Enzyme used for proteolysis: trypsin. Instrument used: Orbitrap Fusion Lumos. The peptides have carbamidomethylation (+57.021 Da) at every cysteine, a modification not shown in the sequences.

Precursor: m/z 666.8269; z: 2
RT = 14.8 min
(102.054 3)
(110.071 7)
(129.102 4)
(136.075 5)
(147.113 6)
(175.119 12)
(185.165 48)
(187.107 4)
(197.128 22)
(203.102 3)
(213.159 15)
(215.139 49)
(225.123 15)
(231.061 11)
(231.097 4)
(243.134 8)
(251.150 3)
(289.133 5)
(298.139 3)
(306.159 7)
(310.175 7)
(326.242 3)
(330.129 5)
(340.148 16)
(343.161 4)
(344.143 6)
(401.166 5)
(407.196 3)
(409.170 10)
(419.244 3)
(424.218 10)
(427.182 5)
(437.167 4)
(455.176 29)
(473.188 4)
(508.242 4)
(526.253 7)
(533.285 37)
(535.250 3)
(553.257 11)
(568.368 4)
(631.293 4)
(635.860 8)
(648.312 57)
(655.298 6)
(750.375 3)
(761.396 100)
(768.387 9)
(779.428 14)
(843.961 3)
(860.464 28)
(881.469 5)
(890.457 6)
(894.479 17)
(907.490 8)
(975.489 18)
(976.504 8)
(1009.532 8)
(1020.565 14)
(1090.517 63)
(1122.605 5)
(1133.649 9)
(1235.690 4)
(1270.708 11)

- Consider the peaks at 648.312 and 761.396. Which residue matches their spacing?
  The residue matching the gap of 113.084 is leucine or isoleucine (L/I), residue mass 113.084.

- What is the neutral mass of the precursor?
  1331.639 Da, obtained as 2 × (m/z − 1.00728).

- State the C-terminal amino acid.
  Arginine, written R.

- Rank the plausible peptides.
  ELDDVIDNIMR - almost certain

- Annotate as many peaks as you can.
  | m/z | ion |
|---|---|
| 102.054 | a1 |
| 175.119 | y1 |
| 215.139 | a2 |
| 225.123 | b2-H2O |
| 231.061 | DD internal |
| 243.134 | b2 |
| 289.133 | y2-NH3 |
| 306.159 | y2 |
| 330.129 | DDV internal |
| 340.148 | b3-H2O |
| 343.161 | IDN internal |
| 344.143 | LDD internal |
| 419.244 | y3 |
| 455.176 | b4-H2O |
| 473.188 | b4 |
| 533.285 | y4 |
| 648.312 | y5 |
| 761.396 | y6 |
| 860.464 | y7 |
| 975.489 | y8 |
| 1090.517 | y9 |
Probable co-eluting peptide: VITESTVHLIQLLENYK (3+), giving y1 147.113, b2 213.159, y2 310.175, y3 424.218, y4 553.257, y6 779.428, y7 907.490, y8 1020.565, y9 1133.649, y10 1270.708